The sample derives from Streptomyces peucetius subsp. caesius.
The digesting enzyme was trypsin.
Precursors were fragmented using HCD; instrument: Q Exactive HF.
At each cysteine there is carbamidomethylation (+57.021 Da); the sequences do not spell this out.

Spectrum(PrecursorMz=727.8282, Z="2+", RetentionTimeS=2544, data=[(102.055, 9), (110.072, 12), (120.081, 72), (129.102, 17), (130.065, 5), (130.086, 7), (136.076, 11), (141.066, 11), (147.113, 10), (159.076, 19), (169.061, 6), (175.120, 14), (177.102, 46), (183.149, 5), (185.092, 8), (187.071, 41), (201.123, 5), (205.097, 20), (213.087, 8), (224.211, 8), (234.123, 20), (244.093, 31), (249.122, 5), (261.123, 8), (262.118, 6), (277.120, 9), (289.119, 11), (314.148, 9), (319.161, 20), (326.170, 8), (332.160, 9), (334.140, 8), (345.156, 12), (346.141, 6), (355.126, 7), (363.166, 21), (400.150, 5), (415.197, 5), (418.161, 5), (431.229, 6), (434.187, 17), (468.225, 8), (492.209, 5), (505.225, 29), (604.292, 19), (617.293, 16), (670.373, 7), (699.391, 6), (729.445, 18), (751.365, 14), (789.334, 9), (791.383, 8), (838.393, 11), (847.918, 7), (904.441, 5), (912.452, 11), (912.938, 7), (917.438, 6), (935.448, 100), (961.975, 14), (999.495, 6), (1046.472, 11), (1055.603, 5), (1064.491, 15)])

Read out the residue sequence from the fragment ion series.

Given a precursor m/z of 727.8282 and a charge of 2+, the neutral mass equals 1453.642 Da.

y series, read from the C-terminus, beginning at water plus a proton (19.018):
y1 147.113: +128.095 = K
y3 319.161: +172.048 = a gap that may be D + G (this step gives no order)
y4 434.187: +115.026 = D
y5 505.225: +71.038 = A
y6 604.292: +99.067 = V
y7 751.365: +147.073 = F
y8 838.393: +87.028 = S
y9 935.448: +97.055 = P
y10 1064.491: +129.043 = E
From the last y ion up to MH+: 390.16 = residues left unassigned

Reading from the N-terminal end, the b series starts at a proton (1.007):
b(n) 187.071: +186.064 = a gap that may be W, or A + D, or E + G (this step gives no order)
b(n) 244.093: +57.022 = G

Across the two ladders, b 244.093 to the complement of y 1064.491: 147.07 = F

These singly charged ions give only part of the sequence: (186.064 Da)GFEPSFVAD(172.048 Da)K.

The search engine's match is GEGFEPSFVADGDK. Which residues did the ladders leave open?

The gap of 186.064 is GE, calculated 186.064.
The gap of 172.048 is GD, calculated 172.048.
Total: 1453.636 Da calculated, 1453.642 Da from the precursor.

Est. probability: 0.99
Peak assignments:
imm(E) 102.055
imm(F) 120.081
y1-H2O 129.102
y1-NH3 130.086
y1 147.113
a2 159.076
b2-H2O 169.061
internal GF-CO 177.102
internal PS 185.092
b2 187.071
internal GF 205.097
b3 244.093
internal FE-CO 249.122
internal FE 277.120
internal PSF-H2O 314.148
y3 319.161
internal PSF 332.160
internal EGF 334.140
internal PSFV 431.229
y4 434.187
y9++ 468.225
y5 505.225
y6 604.292
internal PSFVAD 617.293
y7 751.365
y8 838.393
y9-H2O 917.438
y9 935.448
y10-H2O 1046.472
y10 1064.491